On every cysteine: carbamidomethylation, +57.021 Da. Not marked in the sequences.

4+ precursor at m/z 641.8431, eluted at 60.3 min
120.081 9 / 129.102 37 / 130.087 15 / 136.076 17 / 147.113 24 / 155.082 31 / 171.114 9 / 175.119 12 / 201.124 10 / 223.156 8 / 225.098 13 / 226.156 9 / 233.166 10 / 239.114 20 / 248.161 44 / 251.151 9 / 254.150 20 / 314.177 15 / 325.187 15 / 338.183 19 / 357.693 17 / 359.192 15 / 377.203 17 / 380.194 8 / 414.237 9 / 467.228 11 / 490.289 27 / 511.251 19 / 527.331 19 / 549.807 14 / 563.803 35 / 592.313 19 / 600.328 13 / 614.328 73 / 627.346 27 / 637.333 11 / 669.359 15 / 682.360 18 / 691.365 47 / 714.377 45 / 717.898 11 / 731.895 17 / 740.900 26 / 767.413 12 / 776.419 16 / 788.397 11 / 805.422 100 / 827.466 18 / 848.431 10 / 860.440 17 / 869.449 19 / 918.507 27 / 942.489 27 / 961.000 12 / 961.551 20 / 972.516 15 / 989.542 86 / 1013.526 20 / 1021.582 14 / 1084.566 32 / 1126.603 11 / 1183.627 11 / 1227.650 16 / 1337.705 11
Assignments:
m/z 147.113: y1
m/z 248.161: y2
m/z 377.203: y3
m/z 490.289: y4
m/z 627.346: y5
m/z 314.177: y5^2
m/z 714.377: y6
m/z 357.693: y6^2
m/z 827.466: y7
m/z 414.237: y7^2
m/z 942.489: y8
m/z 1013.526: y9
m/z 1084.566: y10
m/z 1183.627: y11
m/z 1337.705: y13
m/z 669.359: y13^2
m/z 527.331: b4
m/z 805.422: b6
m/z 918.507: b7
m/z 989.542: b8
m/z 1126.603: b9
m/z 563.803: b9^2
m/z 1227.650: b10
m/z 614.328: b10^2
m/z 691.365: b12^2
m/z 740.900: b13^2
m/z 776.419: b14^2
m/z 869.449: b16^2
m/z 129.102: y1-18
m/z 130.087: y1-17
m/z 359.192: y3-18
m/z 972.516: b8-17
m/z 682.360: b12-18^2
m/z 731.895: b13-18^2
m/z 767.413: b14-18^2
m/z 860.440: b16-18^2
m/z 961.000: b18-17^2
m/z 961.551: a8
m/z 155.082: PG internal
m/z 171.114: VA internal
m/z 201.124: LS internal
m/z 223.156: HI-28 internal
m/z 225.098: SH internal
m/z 239.114: HT internal
m/z 251.151: HI internal
m/z 254.150: PGV internal
m/z 325.187: PGVA internal
m/z 338.183: LSH internal
m/z 380.194: HIE internal
m/z 467.228: SHIE internal
m/z 511.251: PGVAAD internal
m/z 136.076: immonium Y
Match: (+43.01)-RLTLYDIAHTPGVAADLSHIETK
Probability correct: 0.99
Alternative assignments: none
Formula: C113H182N32O36; Calculated monoisotopic mass: 2563.3395 Da; Precursor mass error: +1.5 ppm; Explained intensity: 89%; Protein: Malate dehydrogenase, mitochondrial (MDH2, P40926); Residues: 52-74; Organism: Homo sapiens; Neutral mass: 2563.343 Da; Order taken from the database: R1-L4, Y5-D6, P11-G12

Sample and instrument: The sample was obtained from Homo sapiens. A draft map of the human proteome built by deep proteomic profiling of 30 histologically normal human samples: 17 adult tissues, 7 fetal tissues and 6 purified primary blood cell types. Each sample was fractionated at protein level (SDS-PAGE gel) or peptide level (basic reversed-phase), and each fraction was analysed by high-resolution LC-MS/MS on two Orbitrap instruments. Conditions of this sample: clinical group: histologically normal; time: adult; material: natural killer cells; extract: basic reversed-phase peptide fractionation; method: basic reversed-phase fractionation, LTQ Orbitrap Elite; fraction: 20. Fragmentation mode: HCD.